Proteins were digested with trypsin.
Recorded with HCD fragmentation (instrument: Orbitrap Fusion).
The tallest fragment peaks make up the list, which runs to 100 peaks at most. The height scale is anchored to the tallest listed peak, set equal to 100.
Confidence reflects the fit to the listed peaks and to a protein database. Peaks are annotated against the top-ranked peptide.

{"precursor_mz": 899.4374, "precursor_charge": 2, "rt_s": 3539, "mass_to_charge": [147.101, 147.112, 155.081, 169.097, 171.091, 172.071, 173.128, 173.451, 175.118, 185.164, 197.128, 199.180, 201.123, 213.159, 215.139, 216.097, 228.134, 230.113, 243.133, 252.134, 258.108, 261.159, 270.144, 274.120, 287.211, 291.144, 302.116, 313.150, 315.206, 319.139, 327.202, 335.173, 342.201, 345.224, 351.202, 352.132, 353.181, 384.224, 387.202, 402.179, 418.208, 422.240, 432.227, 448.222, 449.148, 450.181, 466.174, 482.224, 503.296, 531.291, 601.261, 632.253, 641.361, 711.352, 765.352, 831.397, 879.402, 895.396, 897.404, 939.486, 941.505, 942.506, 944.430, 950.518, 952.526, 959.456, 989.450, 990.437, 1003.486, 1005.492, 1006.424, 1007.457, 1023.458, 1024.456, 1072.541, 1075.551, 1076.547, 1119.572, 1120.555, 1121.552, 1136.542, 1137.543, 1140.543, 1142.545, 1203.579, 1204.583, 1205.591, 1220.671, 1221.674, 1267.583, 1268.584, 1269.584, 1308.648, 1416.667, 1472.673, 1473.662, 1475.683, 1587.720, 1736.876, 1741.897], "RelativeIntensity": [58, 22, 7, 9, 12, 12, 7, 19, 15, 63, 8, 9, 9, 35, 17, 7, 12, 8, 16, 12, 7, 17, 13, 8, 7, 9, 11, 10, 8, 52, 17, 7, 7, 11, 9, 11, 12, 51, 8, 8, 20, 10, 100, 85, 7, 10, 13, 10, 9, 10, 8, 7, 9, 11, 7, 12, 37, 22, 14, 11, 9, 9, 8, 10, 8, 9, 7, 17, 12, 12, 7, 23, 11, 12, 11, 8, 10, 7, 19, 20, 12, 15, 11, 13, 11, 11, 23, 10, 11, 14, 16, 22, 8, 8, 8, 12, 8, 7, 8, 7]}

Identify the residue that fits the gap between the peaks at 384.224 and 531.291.
Difference 147.067, in line with phenylalanine (F) (residue mass 147.068).

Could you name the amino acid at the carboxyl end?
The residue is lysine (K).

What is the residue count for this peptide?
Residue count: 17.

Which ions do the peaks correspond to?
147.112 → y1 +K
335.173 → y3 +GM
432.227 → y4 +P
765.352 → y7 +GFE
879.402 → y9 +GG
1007.457 → y10 +Q
1267.583 → y12 +M[Oxidation]I
213.159 → b2 +VI
327.202 → b3 +N
384.224 → b4 +G
531.291 → b5 +F
989.450 → y10-H2O
990.437 → y10-NH3
1203.579 → y12-CH4SO
959.456 → b9-NH3
185.164 → a2
503.296 → a5
172.071 → internal GGG
319.139 → internal NGF
352.132 → internal GFM[Oxidation]
466.174 → internal NGFM[Oxidation]
1204.583 → y12-CH4SO M+1
1268.584 → y12 M+1
1269.584 → y12 M+2

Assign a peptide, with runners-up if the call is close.
VINGFM[Oxidation]IQGGGFEPGMK (99%)

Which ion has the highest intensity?
The identity of the m/z 432.227 peak is y4: the last 4 residues (PGMK), charge 1+.

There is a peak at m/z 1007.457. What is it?
The signal at m/z 1007.457 corresponds to y10, namely the last 10 residues (QGGGFEPGMK), charge 1+.

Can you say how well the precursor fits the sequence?
The error is +0.7 ppm, given a calculated m/z of 899.4368.